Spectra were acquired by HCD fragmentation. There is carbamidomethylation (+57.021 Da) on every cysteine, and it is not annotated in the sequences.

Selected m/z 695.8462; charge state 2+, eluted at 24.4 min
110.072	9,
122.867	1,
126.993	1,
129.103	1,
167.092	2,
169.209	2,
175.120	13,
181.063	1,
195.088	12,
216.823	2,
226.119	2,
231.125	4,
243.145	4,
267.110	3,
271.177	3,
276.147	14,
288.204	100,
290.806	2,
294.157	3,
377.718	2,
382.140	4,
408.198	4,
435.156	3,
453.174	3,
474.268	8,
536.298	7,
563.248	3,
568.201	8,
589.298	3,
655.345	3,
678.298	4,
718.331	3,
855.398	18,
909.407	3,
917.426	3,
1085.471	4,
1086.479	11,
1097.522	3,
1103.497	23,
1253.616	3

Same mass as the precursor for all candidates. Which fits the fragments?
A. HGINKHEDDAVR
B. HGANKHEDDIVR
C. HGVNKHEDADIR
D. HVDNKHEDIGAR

Pick C, HGVNKHEDADIR. Matched fragment ions of the b and y series: 3 for A, 3 for B, 14 for C and 2 for D.

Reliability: confident
Assignments: 110.072: Imm-H, 167.092: a2, 175.120: y1, 195.088: b2, 243.145: NK internal, 267.110: HE internal, 271.177: y2-NH3, 276.147: b3-H2O, 288.204: y2, 294.157: b3, 382.140: HED internal, 408.198: b4, 453.174: HEDA internal, 474.268: y4, 536.298: b5, 589.298: y5, 655.345: b6-H2O, 718.331: y6, 855.398: y7, 917.426: b8, 1085.471: b10-H2O, 1086.479: b10-NH3, 1097.522: y9, 1103.497: b10, 1253.616: y11